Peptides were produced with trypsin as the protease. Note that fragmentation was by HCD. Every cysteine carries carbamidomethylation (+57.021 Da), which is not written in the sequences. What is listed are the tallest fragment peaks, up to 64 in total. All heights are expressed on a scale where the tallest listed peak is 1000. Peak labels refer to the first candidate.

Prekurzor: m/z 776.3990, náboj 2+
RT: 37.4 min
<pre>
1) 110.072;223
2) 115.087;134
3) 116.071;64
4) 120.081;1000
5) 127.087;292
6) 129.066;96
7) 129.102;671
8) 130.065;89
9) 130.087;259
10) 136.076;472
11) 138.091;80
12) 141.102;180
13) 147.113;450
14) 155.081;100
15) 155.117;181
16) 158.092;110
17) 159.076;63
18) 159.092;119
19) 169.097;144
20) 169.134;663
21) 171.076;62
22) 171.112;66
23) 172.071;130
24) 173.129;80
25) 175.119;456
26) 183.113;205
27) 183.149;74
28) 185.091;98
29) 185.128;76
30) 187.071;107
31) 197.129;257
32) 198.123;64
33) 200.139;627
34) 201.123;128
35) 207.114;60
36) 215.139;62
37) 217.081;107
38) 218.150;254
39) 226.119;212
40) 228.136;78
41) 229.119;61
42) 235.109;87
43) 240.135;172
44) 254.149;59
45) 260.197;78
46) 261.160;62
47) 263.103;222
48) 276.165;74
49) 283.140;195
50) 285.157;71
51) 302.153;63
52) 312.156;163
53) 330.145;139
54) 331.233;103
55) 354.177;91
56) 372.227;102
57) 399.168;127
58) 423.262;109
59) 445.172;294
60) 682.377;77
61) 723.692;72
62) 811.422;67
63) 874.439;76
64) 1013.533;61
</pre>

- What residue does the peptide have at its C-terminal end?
  The residue is lysine (K).

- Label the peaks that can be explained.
  129.102 → y1-18
130.087 → y1-17
136.076 → imm Y
147.113 → y1
200.139 → a2
228.136 → b2
260.197 → y2
312.156 → int. PVD
423.262 → y3
682.377 → y6
811.422 → y7
1013.533 → y9

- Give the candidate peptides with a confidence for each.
  1. NLPVDTTESTAYLK, probability 0.99

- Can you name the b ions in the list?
  b2.

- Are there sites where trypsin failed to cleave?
  Count: 0.

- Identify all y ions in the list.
  y1, y2, y3, y6, y7 and y9.

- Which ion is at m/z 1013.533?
  The ion at m/z 1013.533 is y9, corresponding to the last 9 residues (TTESTAYLK), charge 1+.